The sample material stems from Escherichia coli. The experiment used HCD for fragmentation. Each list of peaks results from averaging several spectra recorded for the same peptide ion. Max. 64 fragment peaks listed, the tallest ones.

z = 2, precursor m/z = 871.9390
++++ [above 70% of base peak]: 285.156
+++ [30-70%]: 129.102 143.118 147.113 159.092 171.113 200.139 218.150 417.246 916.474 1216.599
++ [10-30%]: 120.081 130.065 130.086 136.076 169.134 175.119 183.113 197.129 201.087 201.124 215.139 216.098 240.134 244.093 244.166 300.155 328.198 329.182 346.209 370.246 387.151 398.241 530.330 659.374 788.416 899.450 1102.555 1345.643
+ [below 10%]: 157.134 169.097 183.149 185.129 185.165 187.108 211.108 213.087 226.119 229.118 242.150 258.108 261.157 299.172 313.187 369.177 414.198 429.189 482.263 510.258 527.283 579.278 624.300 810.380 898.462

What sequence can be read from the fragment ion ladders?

Converting the precursor at m/z 871.9390 (2+) to neutral mass gives 1741.863 Da.

y ladder, starting at 19.018 for water plus a proton, read from the C-terminus:
y1 147.113: +128.095 = K
y2 218.150: +71.037 = A
y3 346.209: +128.059 = Q
y4 417.246: +71.037 = A
y5 530.330: +113.084 = L/I
y6 659.374: +129.044 = E
y7 788.416: +129.042 = E
y8 916.474: +128.058 = Q
y9 1102.555: +186.081 = W
y10 1216.599: +114.044 = N
y11 1345.643: +129.044 = E
From the last y ion to the intact peptide (MH+): 397.23 = residues not identified by this step

Beginning at a proton (1.007), read the b ions from the N-terminus:
b2 171.113: +170.106 = perhaps A + V, or G + L/I (order unknown)
b3 285.156: +114.043 = N
b4 398.241: +113.085 = L/I
b5 527.283: +129.042 = E

So far the sequence reads <gap 170.106>NLENWQEELAQAK, with masses in place of the unread parts. I and L are not distinguished.

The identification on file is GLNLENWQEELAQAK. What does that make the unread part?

- GL: calculated 170.106, observed 170.106
Its calculated mass is 1741.864 Da, and the precursor gives 1741.863.

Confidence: 0.99
Fragment ions: 147.11: y1; 218.15: y2; 346.21: y3; 417.25: y4; 530.33: y5; 659.37: y6; 788.42: y7; 916.47: y8; 1102.56: y9; 1216.60: y10; 1345.64: y11; 171.11: b2; 285.16: b3; 398.24: b4; 527.28: b5; 129.10: y1-H2O; 130.09: y1-NH3; 200.14: y2-H2O; 201.12: y2-NH3; 328.20: y3-H2O; 329.18: y3-NH3; 898.46: y8-H2O; 899.45: y8-NH3; 510.26: b5-NH3; 624.30: b6-NH3; 810.38: b7-NH3; 143.12: a2; 370.25: a4; 157.13: internal LA-CO; 185.13: internal LA; 216.10: internal EN-CO; 244.09: internal EN; 258.11: internal QE; 313.19: internal LAQ; 387.15: internal QEE; 429.19: internal NWQ; 159.09: Imm-W